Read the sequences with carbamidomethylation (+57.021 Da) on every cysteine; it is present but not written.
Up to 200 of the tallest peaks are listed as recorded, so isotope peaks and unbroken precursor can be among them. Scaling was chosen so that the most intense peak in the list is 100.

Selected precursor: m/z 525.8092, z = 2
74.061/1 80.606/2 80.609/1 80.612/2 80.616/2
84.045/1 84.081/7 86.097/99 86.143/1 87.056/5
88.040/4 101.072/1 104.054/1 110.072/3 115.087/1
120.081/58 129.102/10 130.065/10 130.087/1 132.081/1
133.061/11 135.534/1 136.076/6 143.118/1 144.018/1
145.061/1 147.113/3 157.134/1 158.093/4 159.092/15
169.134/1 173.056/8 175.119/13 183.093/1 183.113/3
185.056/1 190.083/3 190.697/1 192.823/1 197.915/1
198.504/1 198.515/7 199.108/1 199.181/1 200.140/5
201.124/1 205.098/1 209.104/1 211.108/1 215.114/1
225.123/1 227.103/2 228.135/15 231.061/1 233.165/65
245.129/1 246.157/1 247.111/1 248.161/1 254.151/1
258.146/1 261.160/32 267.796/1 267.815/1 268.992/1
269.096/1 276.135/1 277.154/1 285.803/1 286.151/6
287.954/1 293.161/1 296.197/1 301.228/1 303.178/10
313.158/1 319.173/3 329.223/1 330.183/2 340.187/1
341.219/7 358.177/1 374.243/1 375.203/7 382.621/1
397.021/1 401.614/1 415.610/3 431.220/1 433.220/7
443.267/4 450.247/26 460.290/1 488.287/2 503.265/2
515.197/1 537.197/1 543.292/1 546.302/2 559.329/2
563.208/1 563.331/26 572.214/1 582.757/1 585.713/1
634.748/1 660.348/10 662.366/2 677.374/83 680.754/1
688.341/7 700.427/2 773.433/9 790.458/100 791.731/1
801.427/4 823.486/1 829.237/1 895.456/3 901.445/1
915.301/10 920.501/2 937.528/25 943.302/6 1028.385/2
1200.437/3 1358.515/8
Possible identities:
1. LFINLFGAR, probability 0.99
Monoisotopic mass: 1049.6022 Da | Error: +1.6 ppm | Cleavages seen: 8 of 8 | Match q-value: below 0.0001 | Protein: CBS domain protein (FUT82_10770, A0A0B7H1T4) | Observed mass: 1049.604 Da | Stretches of unproven order: none
Peaks accounted for: 86.097: imm(L/I); 87.056: imm(N); 120.081: imm(F); 158.093: y1-NH3; 175.119: y1; 200.140: internal-IN-CO; 205.098: internal-FG; 228.135: internal-IN; 233.165: a2; 246.157: y2; 261.160: b2; 276.135: internal-FGA; 286.151: y3-NH3; 303.178: y3; 341.219: internal-INL; 374.243: b3; 375.203: internal-FIN; 433.220: y4-NH3; 450.247: y4; 460.290: a4; 488.287: b4; 546.302: y5-NH3; 563.331: y5; 660.348: y6-NH3; 677.374: y6; 773.433: y7-NH3; 790.458: y7; 920.501: y8-NH3; 937.528: y8

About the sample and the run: Experimental condition: organism: Treponema phagedenis; material: cell pellet. Protease used: trypsin. For these measurements the instrument was Q Exactive.